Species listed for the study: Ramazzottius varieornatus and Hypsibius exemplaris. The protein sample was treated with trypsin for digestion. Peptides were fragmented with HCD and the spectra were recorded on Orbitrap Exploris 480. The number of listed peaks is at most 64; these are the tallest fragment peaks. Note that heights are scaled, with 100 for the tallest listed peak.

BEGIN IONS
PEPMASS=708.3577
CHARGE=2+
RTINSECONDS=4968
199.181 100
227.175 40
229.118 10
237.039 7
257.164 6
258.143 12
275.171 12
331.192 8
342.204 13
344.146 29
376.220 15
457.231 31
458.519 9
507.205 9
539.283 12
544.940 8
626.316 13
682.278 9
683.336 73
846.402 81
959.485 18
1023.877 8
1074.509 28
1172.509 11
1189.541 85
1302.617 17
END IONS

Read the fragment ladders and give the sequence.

The uncharged mass of the precursor at m/z 708.3577 (2+) is 1414.701 Da.

We read the y series from the C-terminus, starting from water plus a proton (19.018):
y2 275.171: +256.153 = a mass that would fit K + Q
y3 376.220: +101.049 = T
y4 539.283: +163.063 = Y
y5 626.316: +87.033 = S
y6 683.336: +57.020 = G
y7 846.402: +163.066 = Y
y8 959.485: +113.083 = L/I
y9 1074.509: +115.024 = D
y10 1189.541: +115.032 = D
y11 1302.617: +113.076 = L/I
Going from the last y ion to the whole peptide (MH+): 113.09 = L/I

In the b series, reading runs from the N-terminus and begins at a proton (1.007):
b2 227.175: +226.168 = tentatively L/I + L/I
b3 342.204: +115.029 = D
b4 457.231: +115.027 = D

From these steps alone: LLDDLYGSYT[256.153]. L is written for L/I.

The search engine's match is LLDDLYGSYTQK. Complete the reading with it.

Gap 256.153 -> QK (256.154)
Peptide mass: 1414.698 Da (calculated).

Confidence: confident, 99%
Labelled peaks: 275.171 y2 +QK, 376.220 y3 +T, 539.283 y4 +Y, 626.316 y5 +S, 683.336 y6 +G, 846.402 y7 +Y, 959.485 y8 +L, 1074.509 y9 +D, 1189.541 y10 +D, 1302.617 y11 +L, 227.175 b2 +LL, 342.204 b3 +D, 457.231 b4 +D, 258.143 y2-NH3, 1172.509 y10-NH3, 199.181 a2, 229.118 int(LD), 344.146 int(LDD)